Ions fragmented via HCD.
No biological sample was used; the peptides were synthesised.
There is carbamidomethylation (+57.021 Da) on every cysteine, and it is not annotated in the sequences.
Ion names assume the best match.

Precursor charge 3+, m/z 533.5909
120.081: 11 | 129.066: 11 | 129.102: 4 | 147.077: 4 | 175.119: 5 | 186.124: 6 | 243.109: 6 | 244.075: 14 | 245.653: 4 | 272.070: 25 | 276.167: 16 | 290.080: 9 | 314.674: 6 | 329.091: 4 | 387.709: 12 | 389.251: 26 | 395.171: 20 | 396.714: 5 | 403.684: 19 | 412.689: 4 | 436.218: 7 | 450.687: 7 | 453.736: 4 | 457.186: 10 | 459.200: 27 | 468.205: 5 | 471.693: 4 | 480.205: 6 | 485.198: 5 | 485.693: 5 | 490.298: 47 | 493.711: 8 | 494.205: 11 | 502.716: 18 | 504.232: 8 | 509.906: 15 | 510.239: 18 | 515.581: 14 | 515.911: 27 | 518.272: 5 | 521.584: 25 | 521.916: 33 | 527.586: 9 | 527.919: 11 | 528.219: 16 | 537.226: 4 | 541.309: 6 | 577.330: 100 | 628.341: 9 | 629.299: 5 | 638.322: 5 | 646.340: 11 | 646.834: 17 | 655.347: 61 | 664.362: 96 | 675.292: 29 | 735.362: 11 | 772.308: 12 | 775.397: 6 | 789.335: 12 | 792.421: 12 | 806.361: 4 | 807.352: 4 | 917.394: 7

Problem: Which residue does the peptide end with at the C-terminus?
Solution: Residue: arginine (R).

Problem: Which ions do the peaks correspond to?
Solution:
- 577.330: y(5)
- 664.362: y(6)
- 655.347: y(12) 2+
- 490.298: y(4)
- 675.292: b(6)-H2O
- 459.200: b(8)-H2O 2+
- 389.251: y(3)
- 272.070: b(2)-H2O
- 395.171: b(7)-H2O 2+
- 502.716: b(9)-H2O 2+
- 646.834: y(12)-NH3 2+
- 276.167: y(2)
- 528.219: b(5)-H2O
- 792.421: y(7)
- 387.709: y(7)-H2O 2+
- 789.335: b(7)-H2O
- 120.081: immonium F
- 735.362: y(13) 2+
- 527.919: prec-NH3 3+
- 457.186: b(4)-H2O
- 290.080: b(2)
- 527.586: prec-H2O 3+
- 917.394: b(8)-H2O
- 186.124: y(3)-H2O 2+
- 775.397: y(7)-NH3
- 243.109: int. NQ
- 396.714: y(7) 2+
- 175.119: y(1)
- 468.205: b(8) 2+
- 453.736: y(8) 2+
- 245.653: y(4) 2+
- 807.352: b(7)
- 329.091: b(3)-H2O

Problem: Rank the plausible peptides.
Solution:
1. ECGKAFNQSSTLTR 99%

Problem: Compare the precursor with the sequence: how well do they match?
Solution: The error is -0.6 ppm, given a calculated m/z of 533.5912.

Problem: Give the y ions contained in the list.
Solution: y1, y2, y3, y4, y5, y6, y7, y8, y12 and y13.